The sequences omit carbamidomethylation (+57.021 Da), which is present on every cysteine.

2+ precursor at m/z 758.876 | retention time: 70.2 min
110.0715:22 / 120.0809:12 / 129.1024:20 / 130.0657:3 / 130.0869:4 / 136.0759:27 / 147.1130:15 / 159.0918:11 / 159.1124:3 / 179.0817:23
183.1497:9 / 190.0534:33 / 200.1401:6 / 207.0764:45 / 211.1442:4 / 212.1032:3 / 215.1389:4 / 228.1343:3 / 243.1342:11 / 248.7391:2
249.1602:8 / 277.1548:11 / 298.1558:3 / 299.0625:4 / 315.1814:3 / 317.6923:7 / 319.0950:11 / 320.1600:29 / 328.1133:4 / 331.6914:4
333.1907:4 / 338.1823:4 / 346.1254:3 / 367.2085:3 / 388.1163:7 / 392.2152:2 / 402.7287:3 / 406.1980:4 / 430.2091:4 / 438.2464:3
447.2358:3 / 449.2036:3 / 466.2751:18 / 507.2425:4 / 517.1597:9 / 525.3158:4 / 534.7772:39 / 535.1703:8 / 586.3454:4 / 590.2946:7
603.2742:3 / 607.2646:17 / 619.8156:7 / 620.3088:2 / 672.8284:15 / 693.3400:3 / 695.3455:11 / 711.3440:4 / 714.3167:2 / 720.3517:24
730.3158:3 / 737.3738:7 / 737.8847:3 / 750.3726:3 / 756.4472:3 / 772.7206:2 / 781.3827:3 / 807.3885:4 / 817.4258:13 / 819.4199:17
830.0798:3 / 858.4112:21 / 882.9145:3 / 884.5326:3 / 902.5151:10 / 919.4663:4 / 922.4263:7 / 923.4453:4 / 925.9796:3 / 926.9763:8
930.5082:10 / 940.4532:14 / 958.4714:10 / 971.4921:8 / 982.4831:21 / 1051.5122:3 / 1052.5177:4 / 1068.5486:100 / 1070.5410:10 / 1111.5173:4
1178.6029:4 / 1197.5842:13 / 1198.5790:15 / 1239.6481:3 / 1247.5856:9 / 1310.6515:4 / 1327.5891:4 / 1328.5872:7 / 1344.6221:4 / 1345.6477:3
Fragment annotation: 147.11 [y1]; 466.28 [y3]; 695.35 [y5]; 858.41 [y6]; 971.49 [y7]; 1068.55 [y8]; 534.78 [y8++]; 1197.58 [y9]; 207.08 [b1]; 320.16 [b2]; 449.20 [b3]; 129.10 [y1-H2O]; 130.09 [y1-NH3]; 1051.51 [y8-NH3]; 590.29 [y9-H2O++]; 179.08 [a1]; 603.27 [internal-PLYND]; 136.08 [Y immonium]; 1198.58 [y9 isotope]
Candidate: [Carbamyl]-YLEPLYNDYRK (99%)
Molecular formula: C70H101N17O21
Calculated mass: 1515.7358 Da
Share of listed intensity explained: 43%
Cleavages seen: 8 of 10
Observed mass: 1515.737 Da
Order not fixed by the main ion series: N7-D8, Y9-R10

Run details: This sample is of Homo sapiens origin. Sample conditions: strain: U2OS; treatment: hydroxyurea; time: 2 h; extract: His10-SUMO-2 conjugate purification (denaturing). The digestion used trypsin. Peptide fragmentation: HCD.